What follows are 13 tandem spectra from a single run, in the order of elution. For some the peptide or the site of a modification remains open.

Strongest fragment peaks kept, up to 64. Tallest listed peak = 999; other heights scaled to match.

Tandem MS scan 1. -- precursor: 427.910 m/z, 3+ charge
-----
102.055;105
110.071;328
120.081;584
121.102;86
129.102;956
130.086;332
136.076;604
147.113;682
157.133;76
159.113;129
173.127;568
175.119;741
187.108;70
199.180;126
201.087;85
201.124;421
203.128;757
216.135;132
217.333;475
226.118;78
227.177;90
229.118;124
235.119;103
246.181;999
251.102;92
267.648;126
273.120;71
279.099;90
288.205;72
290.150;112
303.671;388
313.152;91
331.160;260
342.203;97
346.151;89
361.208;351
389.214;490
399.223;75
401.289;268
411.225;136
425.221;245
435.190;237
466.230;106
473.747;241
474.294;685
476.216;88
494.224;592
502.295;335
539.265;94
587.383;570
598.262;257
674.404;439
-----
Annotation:
y1	147.113
y2	246.181
y3	361.208
y4	474.294
y5	587.383
y6	674.404
b2	216.135
b3	331.160
b4	494.224
y1-H2O	129.102
y1-NH3	130.086
b3-H2O	313.152
b4-H2O	476.216
a4	466.230
int IID	342.203
Imm-Y	136.076
Possible identities:
#1 SKDYISIIDVK at M+1 - 0.99
Elemental formula: C58H97N13O19
Monoisotopic mass: 1279.7024 Da
Protein: Asparagine--tRNA ligase (asnS, Q8DTM2)
Observed mass: 1280.708 Da (M+1 peak)

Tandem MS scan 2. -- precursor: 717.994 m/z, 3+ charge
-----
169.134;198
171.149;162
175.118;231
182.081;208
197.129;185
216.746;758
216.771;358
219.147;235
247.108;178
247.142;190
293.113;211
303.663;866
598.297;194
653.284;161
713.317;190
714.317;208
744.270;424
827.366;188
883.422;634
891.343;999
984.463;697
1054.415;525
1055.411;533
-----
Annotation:
y5	598.297
y6	713.317
y8	883.422
y9	984.463
b6	744.270
b7	891.343
b8	1054.415
int VF-CO	219.147
int VF	247.142
y6 iso1	714.317
b8 iso1	1055.411
Possible identities:
#1 MM(ox)NHDVFYLTGLDEHGQK at M+1 - 0.50
#2 M(ox)MNHDVFYLTGLDEHGQK at M+1 - 0.35
Protein: Methionine--tRNA ligase (metG, A0AAX1K2M5)
Observed mass: 2150.960 Da (M+1 peak)

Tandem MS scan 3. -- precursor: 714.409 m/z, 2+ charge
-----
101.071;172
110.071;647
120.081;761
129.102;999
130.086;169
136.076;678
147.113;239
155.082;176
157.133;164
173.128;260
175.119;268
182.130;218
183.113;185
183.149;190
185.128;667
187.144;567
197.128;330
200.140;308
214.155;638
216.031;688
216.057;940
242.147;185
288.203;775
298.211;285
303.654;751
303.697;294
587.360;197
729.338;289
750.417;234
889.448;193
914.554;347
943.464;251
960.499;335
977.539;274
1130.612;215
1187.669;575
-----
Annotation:
y1	147.113
y8	889.448
y9	960.499
y11	1130.612
b2	185.128
b3	298.211
y1-H2O	129.102
y1-NH3	130.086
y9-NH3	943.464
a2	157.133
Imm-Q	101.071
Possible identities:
#1 ALIVAAN(deam)QDALSLK - 0.40
#2 ALIVAANQ(deam)DALSLK - 0.35
Observed mass: 1426.803 Da

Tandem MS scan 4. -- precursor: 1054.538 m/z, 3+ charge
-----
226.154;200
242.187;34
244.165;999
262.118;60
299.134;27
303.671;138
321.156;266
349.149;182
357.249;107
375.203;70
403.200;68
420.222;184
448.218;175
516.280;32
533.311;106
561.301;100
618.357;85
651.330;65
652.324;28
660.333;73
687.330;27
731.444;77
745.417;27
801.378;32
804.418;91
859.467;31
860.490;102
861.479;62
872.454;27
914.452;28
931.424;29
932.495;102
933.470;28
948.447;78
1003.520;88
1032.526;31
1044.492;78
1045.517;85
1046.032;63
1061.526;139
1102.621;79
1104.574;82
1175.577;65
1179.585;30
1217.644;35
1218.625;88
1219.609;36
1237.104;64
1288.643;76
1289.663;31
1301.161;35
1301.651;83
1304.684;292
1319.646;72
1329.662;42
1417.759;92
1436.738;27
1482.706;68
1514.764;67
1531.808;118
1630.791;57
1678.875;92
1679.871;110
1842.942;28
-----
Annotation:
y2	244.165
y3	357.249
y5	618.357
y6	731.444
y7	860.490
y9	1102.621
y10	1217.644
y11	1304.684
y12	1417.759
y13	1531.808
y14	1678.875
b4	349.149
b5	448.218
b6	561.301
b8	804.418
b9	932.495
b10	1003.520
b11	1104.574
b12	1218.625
b13	1319.646
b13++	660.333
b14	1482.706
y2-H2O	226.154
y13-NH3	1514.764
b13-H2O	1301.651
b13-H2O++	651.330
a4	321.156
a5	420.222
int LK	242.187
int FN	262.118
int FNI	375.203
y14 iso1	1679.871
Possible identities:
#1 GAGYVLKDQATNTYFNISDNKEINFLPK at M+1 - 0.45
#2 GAGYVLKDQATNTYFN(deam)ISDNKEINFLPK - 0.25
Observed mass: 3160.592 Da (M+1 peak)

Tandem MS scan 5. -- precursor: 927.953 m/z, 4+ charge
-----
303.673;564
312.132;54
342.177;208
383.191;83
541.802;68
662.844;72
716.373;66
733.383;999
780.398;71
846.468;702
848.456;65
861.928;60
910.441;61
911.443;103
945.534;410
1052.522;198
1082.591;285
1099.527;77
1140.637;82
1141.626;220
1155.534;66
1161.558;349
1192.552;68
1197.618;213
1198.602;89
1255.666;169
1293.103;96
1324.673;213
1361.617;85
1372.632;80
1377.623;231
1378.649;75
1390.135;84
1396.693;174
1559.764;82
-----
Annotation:
y7	733.383
y8	846.468
y9	945.534
y10	1082.591
y10++	541.802
y11	1197.618
y14	1396.693
y15	1559.764
y15++	780.398
y16++	861.928
y24++	1293.103
y25++	1361.617
y26++	1390.135
y31+++	1099.527
b3	342.177
b22++	1192.552
y17-H2O++	910.441
int PIGD	383.191
Possible identities:
#1 VQNAGSIFLGHYTSEPIGDYYAGAN(deam)HVLPTTATSR - 0.80
Observed mass: 3707.783 Da

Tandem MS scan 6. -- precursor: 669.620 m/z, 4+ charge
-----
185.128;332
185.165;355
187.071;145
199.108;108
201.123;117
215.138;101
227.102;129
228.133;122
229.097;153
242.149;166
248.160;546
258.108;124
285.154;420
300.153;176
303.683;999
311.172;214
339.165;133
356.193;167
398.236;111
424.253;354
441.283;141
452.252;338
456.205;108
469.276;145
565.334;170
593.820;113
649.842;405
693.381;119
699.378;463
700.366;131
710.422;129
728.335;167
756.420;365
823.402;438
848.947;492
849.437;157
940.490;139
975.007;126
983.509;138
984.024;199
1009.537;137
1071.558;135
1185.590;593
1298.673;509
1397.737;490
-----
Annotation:
y2	248.160
y9	1071.558
y10	1185.590
y11	1298.673
y11++	649.842
y12	1397.737
y12++	699.378
y15++	848.947
y18++	983.509
b2	185.128
b4	356.193
b5	469.276
b7	710.422
y6-NH3	728.335
y18-NH3++	975.007
b4-NH3	339.165
b5-NH3	452.252
b6-NH3	565.334
b7-NH3	693.381
int GE	187.071
int PT	199.108
int IN	228.133
int LQ	242.149
int AGE	258.108
int NGL	285.154
int GEI	300.153
int NGLL	398.236
int PTAGE	456.205
Possible identities:
#1 LANGLLQPTAGEIVINGLRPC(cam)PE(me)TK - 0.30
#2 LANGLLQPTAGEIVINGLR(me)PC(cam)PETK - 0.05
Observed mass: 2674.451 Da

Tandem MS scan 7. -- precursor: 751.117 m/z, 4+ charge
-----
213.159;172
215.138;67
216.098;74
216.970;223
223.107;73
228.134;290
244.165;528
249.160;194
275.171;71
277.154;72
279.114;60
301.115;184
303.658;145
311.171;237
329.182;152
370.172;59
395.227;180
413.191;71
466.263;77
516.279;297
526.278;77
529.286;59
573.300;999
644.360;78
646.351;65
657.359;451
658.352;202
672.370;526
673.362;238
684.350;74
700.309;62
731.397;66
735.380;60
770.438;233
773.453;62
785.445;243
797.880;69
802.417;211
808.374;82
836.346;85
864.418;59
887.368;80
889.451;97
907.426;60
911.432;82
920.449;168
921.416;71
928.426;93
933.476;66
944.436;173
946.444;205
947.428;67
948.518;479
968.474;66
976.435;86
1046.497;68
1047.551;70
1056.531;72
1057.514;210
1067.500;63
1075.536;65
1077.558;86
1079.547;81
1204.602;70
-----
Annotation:
y2	244.165
y6	657.359
y6++	329.182
y7	770.438
y10	1077.558
y19++	1056.531
b3	413.191
b4	526.278
b8	946.444
b8-H2O	928.426
int GQD	301.115
Possible identities:
#1 FQHLFESGVNC(cam)YIINTGSYLGQDIPK at M+1 - 0.50
#2 FQHLFESGVN(deam)C(cam)YIINTGSYLGQDIPK - 0.25
#3 FQHLFESGVNC(cam)YIIN(deam)TGSYLGQDIPK - 0.20
Protein: phosphoenolpyruvate carboxykinase (ATP) (IGS65_001645, A0AAX1K3W5)
Observed mass: 3000.439 Da (M+1 peak)

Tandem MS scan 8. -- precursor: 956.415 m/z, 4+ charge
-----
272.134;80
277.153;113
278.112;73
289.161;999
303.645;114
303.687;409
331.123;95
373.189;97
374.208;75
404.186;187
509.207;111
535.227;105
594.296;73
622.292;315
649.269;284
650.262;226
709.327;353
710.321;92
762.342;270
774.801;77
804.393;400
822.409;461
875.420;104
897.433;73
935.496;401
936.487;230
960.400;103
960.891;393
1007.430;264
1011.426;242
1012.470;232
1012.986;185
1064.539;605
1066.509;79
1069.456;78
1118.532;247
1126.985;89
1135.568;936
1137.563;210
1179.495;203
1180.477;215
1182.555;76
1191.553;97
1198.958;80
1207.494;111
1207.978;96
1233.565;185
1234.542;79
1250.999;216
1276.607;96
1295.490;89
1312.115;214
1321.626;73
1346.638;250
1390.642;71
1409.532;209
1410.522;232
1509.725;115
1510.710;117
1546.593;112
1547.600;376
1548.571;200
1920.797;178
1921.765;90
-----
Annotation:
y2	289.161
y3	404.186
y4	535.227
y5	649.269
y6	762.342
y8	1007.430
y10	1179.495
y12	1409.532
y13	1546.593
y16++	960.400
y20++	1207.494
y21++	1250.999
b5	509.207
b6	622.292
b7	709.327
b8	822.409
b9	935.496
b10	1064.539
b11	1135.568
y2-NH3	272.134
y20-NH3++	1198.958
b8-H2O	804.393
b11-NH3	1118.532
a6	594.296
int YL	277.153
int PYL	374.208
y13 iso1	1547.600
Possible identities:
#1 AANDHLSILEAWSYDDTPYLHDDGDNMINMDNR at M+1 - 0.25
#2 AANDHLSILEAWSYDDTPYLHDDGDN(deam)MINMDNR - 0.15
Observed mass: 3821.631 Da (M+1 peak)

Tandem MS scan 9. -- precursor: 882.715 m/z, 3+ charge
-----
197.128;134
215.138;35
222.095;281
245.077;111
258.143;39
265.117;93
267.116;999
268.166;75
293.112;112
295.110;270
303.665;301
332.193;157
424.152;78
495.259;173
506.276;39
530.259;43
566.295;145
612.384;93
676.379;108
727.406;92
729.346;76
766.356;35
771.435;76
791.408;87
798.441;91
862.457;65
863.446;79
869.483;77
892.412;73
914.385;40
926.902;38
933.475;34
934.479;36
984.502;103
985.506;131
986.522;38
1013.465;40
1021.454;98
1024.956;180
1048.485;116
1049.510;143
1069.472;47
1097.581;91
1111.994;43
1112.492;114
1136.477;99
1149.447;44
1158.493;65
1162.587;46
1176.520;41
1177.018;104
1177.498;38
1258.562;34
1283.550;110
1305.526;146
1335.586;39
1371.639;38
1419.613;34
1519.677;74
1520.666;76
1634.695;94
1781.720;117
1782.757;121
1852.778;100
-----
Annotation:
y3	332.193
y4	495.259
y5	566.295
y6	729.346
y7	892.412
y8	1021.454
y9	1158.493
y10	1305.526
y12	1519.677
y13	1634.695
y15	1852.778
y15++	926.902
y17++	1024.956
y19++	1111.994
y20++	1176.520
b2	295.110
b3	424.152
y2-NH3	258.143
a2	267.116
int PV	197.128
int TI	215.138
int YE-CO	265.117
int PVA	268.166
int YE	293.112
int PVAFD	530.259
y20++ iso1	1177.018
Possible identities:
#1 MYESSPVAFDTIFDEYYAYGQK + a sodium ion in place of a proton (+21.982 Da) (site open) - 0.90
Protein: Adenylosuccinate synthetase (purA, Q8DW14)
Observed mass: 2645.123 Da

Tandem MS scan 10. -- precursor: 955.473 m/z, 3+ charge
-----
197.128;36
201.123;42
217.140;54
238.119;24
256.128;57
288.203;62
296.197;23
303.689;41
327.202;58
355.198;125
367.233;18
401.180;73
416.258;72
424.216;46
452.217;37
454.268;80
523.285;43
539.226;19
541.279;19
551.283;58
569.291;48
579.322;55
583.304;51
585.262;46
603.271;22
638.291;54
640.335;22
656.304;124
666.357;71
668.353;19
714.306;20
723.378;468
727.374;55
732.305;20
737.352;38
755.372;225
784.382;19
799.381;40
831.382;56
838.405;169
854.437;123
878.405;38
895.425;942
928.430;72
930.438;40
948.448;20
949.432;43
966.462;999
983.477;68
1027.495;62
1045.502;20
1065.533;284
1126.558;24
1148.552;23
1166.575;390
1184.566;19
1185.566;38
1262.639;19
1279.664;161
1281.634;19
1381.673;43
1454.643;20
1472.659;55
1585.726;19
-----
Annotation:
y5	666.357
y11	1381.673
b16++	928.430
y15-H2O++	930.438
Possible identities:
#1 LRESTDTAISYFVPN(deam)C(cam)PVFREAYK - 0.25
#2 YVRGFMIESYLEDGRQDKPEVFGK at M+1 - 0.20
#3 LRESTDTAISYFVPNC(cam)PVFREAYK at M+1 - 0.05
Observed mass: 2863.397 Da

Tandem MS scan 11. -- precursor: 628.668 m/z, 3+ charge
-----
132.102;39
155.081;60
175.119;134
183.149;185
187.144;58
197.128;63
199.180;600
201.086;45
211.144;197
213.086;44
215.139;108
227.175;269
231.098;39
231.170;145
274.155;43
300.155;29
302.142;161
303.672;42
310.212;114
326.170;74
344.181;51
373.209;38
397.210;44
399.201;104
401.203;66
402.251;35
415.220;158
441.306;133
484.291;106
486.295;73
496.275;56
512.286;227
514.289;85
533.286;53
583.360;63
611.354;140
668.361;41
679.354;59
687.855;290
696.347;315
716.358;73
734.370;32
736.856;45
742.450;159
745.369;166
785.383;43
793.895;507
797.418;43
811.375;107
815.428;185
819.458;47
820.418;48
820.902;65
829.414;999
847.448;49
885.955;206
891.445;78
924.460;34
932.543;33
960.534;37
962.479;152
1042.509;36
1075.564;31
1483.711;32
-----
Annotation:
y1	175.119
y4	533.286
y5	696.347
y6	811.375
y7	924.460
y12++	745.369
y13++	793.895
y14++	829.414
y15++	885.955
b2	227.175
b7	734.370
b8	847.448
b9	960.534
y12-NH3++	736.856
y13-NH3++	785.383
y14-NH3++	820.902
b7-H2O	716.358
a2	199.180
a8	819.458
a9	932.543
int TI-CO	187.144
int TI-H2O	197.128
int TI	215.139
int TILI	441.306
Possible identities:
#1 IIAPDTTILIDYMLNR and a sodium ion in place of a proton (+21.982 Da), position not fixed by the fragments - 0.90
Protein: Adenylosuccinate lyase (purB, P72478)
Observed mass: 1882.982 Da

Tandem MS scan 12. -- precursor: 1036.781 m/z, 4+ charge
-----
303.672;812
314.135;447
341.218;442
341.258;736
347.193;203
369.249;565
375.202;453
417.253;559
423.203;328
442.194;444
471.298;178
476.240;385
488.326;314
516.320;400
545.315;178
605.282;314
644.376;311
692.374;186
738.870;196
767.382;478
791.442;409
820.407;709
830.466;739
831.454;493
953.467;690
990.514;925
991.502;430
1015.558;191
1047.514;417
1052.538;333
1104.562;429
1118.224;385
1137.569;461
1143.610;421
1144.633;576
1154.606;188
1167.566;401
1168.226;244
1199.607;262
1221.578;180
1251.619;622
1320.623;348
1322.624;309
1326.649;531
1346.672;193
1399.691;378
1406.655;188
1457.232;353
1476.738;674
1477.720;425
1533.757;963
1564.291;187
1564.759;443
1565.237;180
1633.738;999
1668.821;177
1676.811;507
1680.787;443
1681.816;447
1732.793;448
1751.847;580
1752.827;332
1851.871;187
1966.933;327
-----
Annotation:
y3	347.193
y4	476.240
y5	605.282
y7	820.407
y9	990.514
y10	1137.569
y11	1251.619
y13	1476.738
y13++	738.870
y14	1533.757
y14++	767.382
y16	1751.847
y19++	1047.514
y25++	1399.691
y30++	1676.811
y30+++	1118.224
b4	369.249
b5	516.320
b6	644.376
b7	791.442
b10	1104.562
a5	488.326
int PES	314.135
int VFQ	375.202
int GLVF	417.253
int FQF	423.203
int PESQ	442.194
Possible identities:
#1 VGLVFQFPESQLFDETVLKDVAFGPQNFGISKEEAEK at M+1 - 0.85
Elemental formula: C191H288N44O59
Monoisotopic mass: 4142.0888 Da
Protein: Energy-coupling factor transporter ATP-binding protein EcfA2 (ecfA2, Q8DRS0)
Observed mass: 4143.095 Da (M+1 peak)

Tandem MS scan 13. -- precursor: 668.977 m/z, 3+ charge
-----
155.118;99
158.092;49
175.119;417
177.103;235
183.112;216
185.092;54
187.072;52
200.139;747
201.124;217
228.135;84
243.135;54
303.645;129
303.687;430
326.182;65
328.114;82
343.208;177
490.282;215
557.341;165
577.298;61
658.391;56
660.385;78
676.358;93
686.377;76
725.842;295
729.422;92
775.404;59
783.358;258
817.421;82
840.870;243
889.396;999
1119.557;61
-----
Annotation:
y1	175.119
y3	343.208
y5	557.341
y6	686.377
y7	817.421
y13++	783.358
y14++	840.870
y15++	889.396
b2	228.135
y1-NH3	158.092
y3-NH3	326.182
a2	200.139
Possible identities:
#1 NLPDDMIGYFMETLPAR + a sodium ion in place of a proton (+21.982 Da) (site open) - 0.90
Protein: Nitroreductase family protein (IGS65_002115, A0AAX1K3F2)
Observed mass: 2003.909 Da

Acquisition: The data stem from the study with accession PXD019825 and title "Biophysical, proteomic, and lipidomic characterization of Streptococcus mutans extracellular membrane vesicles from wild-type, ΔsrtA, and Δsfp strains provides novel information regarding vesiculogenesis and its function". The material is from Streptococcus mutans serotype C. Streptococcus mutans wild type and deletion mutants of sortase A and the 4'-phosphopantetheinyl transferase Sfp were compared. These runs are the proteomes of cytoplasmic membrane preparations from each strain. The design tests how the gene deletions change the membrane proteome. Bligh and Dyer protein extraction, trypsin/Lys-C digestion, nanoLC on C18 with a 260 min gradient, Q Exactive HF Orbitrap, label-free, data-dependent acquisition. Sample conditions: material: cytoplasmic membrane; medium: Terleckyj defined medium; genotype: wild type. Protein cleavage by trypsin. The instrument in this experiment was Q Exactive HF.